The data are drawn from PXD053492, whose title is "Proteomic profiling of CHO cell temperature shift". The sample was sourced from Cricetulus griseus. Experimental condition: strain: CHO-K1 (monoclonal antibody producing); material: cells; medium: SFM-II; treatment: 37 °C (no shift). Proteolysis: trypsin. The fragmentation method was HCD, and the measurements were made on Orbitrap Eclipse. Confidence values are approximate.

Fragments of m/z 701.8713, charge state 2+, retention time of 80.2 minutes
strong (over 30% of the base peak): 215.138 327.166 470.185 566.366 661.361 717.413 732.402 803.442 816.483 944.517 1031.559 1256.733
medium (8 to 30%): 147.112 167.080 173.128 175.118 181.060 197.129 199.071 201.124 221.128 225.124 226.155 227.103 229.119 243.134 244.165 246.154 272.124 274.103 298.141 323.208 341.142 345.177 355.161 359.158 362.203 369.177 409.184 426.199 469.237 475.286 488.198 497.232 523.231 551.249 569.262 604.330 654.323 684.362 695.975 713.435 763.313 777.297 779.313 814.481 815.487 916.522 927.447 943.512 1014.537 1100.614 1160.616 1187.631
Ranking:
#1 ELENTVLELSQK (0.99)
PTMs: none
Elemental formula: C60H103N15O23
Mass error: -5.0 ppm
Backbone bonds with an ion: 7 of 11
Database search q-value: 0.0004
Measured neutral mass: 1401.728 Da
Annotation: 147.112 y1, 215.138 a2, 225.124 b2-H2O, 243.134 b2, 345.177 y3-NH3, 362.203 y3, 475.286 y4, 569.262 b5-H2O, 604.330 y5, 717.413 y6, 816.483 y7, 1014.537 y9-NH3, 1160.616 y10